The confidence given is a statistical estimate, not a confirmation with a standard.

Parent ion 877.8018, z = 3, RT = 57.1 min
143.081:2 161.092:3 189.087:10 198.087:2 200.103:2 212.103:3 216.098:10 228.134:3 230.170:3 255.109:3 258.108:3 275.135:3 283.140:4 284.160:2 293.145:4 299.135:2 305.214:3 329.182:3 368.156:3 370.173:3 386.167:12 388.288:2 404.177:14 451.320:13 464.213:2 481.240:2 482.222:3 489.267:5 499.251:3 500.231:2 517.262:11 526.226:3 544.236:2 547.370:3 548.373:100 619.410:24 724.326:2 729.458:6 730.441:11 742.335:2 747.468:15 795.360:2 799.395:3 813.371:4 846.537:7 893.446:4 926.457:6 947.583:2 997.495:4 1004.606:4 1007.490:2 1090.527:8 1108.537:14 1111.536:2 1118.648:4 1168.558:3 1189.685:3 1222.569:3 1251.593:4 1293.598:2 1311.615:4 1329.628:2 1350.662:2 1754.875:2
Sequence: STSQIPNASSSPTALANGTVQAPK[TMTpro] (very strong)
Modifications: a TMTpro tag on K24
Mass error: -0.0 ppm
Matched intensity: 74%
Bonds covered: 14 of 23
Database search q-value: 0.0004
From protein: 1-acylglycerol-3-phosphate O-acyltransferase 7 (Lysophosphatidic acid acyltransferase, eta) (Predicted) (Lpcat4, A6HP43)
Protein positions: 495-518
Species: Rattus norvegicus
Peaks accounted for: y1 at 451.320, y2 at 548.373, y3 at 619.410, y4 at 747.468, y5 at 846.537, y6 at 947.583, y7 at 1004.606, y8 at 1118.648, y9 at 1189.685, b2 at 189.087, b4 at 404.177, b5 at 517.262, b8 at 799.395, b14 at 1329.628, y4-H2O at 729.458, y4-NH3 at 730.441, b3-H2O at 258.108, b4-H2O at 386.167, b5-H2O at 499.251, b5-NH3 at 500.231, b14-H2O at 1311.615, a2 at 161.092, a5 at 489.267, SQ-H2O internal at 198.087, QA internal at 200.103, PN internal at 212.103, SQ internal at 216.098, VQ internal at 228.134, PNA internal at 283.140, SQI internal at 329.182, PNAS internal at 370.173, PNASSS internal at 544.236, whole tag at 305.214

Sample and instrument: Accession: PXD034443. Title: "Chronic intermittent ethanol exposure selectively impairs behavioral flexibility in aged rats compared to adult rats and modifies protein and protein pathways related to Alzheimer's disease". In terms of species, the sample is from Rattus norvegicus. Sample conditions: material: hippocampus; time: young adult (8 weeks old at start); tmt mix: ethanol gavage and water gavage rats; fraction: 19. Proteins were proteolysed with trypsin. MS/MS acquired on Q Exactive HF.